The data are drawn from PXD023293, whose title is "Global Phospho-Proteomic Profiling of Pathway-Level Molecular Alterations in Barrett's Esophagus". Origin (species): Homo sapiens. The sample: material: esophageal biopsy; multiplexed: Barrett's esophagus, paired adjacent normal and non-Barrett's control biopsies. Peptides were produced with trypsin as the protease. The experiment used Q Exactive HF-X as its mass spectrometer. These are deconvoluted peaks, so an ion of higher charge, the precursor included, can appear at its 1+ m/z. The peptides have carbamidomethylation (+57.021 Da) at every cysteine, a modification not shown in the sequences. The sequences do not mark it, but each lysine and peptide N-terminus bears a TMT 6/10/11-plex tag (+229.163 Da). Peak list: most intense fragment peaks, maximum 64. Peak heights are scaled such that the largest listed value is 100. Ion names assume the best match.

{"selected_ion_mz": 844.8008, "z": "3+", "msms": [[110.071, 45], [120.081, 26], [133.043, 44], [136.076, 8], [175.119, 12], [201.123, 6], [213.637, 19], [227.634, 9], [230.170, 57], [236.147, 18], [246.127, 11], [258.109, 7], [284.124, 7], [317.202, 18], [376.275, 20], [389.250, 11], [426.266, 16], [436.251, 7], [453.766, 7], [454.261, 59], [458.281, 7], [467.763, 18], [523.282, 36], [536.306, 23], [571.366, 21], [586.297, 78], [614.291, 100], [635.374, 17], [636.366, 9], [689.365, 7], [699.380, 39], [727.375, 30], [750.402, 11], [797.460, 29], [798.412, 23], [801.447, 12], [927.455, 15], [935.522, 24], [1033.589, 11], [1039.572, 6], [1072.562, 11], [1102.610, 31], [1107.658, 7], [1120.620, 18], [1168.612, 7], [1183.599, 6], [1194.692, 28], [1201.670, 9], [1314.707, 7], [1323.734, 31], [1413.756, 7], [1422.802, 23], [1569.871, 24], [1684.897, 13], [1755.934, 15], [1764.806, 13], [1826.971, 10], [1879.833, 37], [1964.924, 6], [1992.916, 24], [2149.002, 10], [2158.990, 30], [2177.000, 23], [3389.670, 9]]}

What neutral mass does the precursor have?
It comes to 2531.381 Da, via (m/z − 1.00728) × 3.

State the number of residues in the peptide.
21 residues in total.

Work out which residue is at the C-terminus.
It is arginine (R).

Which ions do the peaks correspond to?
ion	m/z
y1 +R	175.12
y3 +IT	389.25
y7	801.45
y10 +GVD	1072.56
y14++	750.40
b2 +EV	458.28
b3 +L	571.37
b5 +PE	797.46
b6++ +H	467.76
b7 +V	1033.59
b8 +S	1120.62
y11-NH3	1183.60
b8-H2O	1102.61
b9-H2O	1201.67
imm(H)	110.07
tag ion	230.17

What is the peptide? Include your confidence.
  EVLPEHVSVLQGVDLSPDITR (secure)